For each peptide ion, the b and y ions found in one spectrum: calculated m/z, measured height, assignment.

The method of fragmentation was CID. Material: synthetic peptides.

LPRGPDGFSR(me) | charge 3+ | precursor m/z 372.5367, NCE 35
189.135	1	y1
212.121	1	y3(2+)
276.167	7	y2
318.677	13	b6(2+)
347.188	1	b7(2+)
420.722	1	b8(2+)
423.235	2	y3
453.233	10	y8(2+)
480.257	9	y4
501.759	100	y9(2+)
595.283	1	y5
636.346	1	b6

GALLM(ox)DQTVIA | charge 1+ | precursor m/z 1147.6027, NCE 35
617.296	5	b6
745.355	7	b7
793.376	1	y7
846.403	9	b8
906.460	2	y8
945.471	80	b9
1058.555	100	b10

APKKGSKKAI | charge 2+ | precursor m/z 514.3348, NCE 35
169.097	3	b2
203.139	5	y2
285.174	2	b6(2+)
297.192	13	b3
331.234	20	y3
349.221	7	b7(2+)
366.242	8	y7(2+)
413.269	87	b8(2+)
425.287	11	b4
430.290	63	y8(2+)
448.787	100	b9(2+)
459.329	10	y4
478.816	57	y9(2+)
482.309	48	b5
546.361	12	y5
569.341	6	b6
603.382	49	y6
697.436	29	b7
731.477	45	y7
825.531	11	b8
859.572	9	y8
956.625	1	y9

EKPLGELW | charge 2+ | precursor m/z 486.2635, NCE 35
205.097	92	y1
258.145	2	b2
318.181	65	y2
355.198	5	b3
384.219	3	b7(2+)
447.224	5	y3
468.282	68	b4
504.245	18	y4
617.329	2	y5
654.346	6	b6
714.382	100	y6
767.430	30	b7

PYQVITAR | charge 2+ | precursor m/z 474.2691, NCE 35
175.119	3	y1
246.156	5	y2
261.123	26	b2
344.211	1	y6(2+)
347.204	20	y3
389.182	42	b3
425.743	4	y7(2+)
460.288	42	y4
488.250	15	b4
559.356	58	y5
601.334	8	b5
687.415	100	y6
702.382	5	b6
850.478	14	y7